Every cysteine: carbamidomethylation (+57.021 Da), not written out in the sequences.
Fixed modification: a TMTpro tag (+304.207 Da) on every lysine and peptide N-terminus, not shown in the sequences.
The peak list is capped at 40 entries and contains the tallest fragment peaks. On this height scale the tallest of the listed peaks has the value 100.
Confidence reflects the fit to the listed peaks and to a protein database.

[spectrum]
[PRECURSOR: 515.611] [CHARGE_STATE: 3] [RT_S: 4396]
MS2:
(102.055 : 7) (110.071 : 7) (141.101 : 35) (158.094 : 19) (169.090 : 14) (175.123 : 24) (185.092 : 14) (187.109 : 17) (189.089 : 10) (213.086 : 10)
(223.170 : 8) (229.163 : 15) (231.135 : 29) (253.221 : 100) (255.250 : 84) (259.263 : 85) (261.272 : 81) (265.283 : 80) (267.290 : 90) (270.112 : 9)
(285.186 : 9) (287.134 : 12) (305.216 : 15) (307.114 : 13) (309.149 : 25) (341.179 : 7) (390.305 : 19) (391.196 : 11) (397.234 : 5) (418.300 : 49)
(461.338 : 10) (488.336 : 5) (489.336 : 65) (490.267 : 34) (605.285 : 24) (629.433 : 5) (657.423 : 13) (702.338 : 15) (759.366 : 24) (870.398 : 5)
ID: IAPAEGPDVSER
P(correct): 99%
Elemental formula: C60[13C]7H110N16[15N]2O23 | Monoisotopic mass: 1543.8167 Da | Matched intensity: 29% | Bond coverage: 8 of 11 | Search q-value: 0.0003 | Order not shown by the fragments: P3-A4, S10-R12
Peak assignments: 102.055 [immonium E]; 158.094 [y1-NH3]; 287.134 [y2-NH3]; 305.216 [intact tag]; 390.305 [a1]; 391.196 [y3]; 418.300 [b1]; 461.338 [a2]; 489.336 [b2]; 490.267 [y4]; 605.285 [y5]; 629.433 [a4]; 657.423 [b4]; 702.338 [y6]; 759.366 [y7]; 870.398 [y8-H2O]

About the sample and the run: Sample source (organism): Cricetulus griseus. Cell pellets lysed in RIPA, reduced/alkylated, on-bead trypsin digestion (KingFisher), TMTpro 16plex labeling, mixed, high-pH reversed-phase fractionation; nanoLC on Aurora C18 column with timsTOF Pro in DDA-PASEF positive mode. Recorded for this sample: run type: fraction series; strain: CHO-K1 GS; material: cells; extract: tryptic peptides, high pH reversed-phase fraction; fraction: fraction 1. Proteolytic enzyme: trypsin. Analysis was carried out on timsTOF Pro.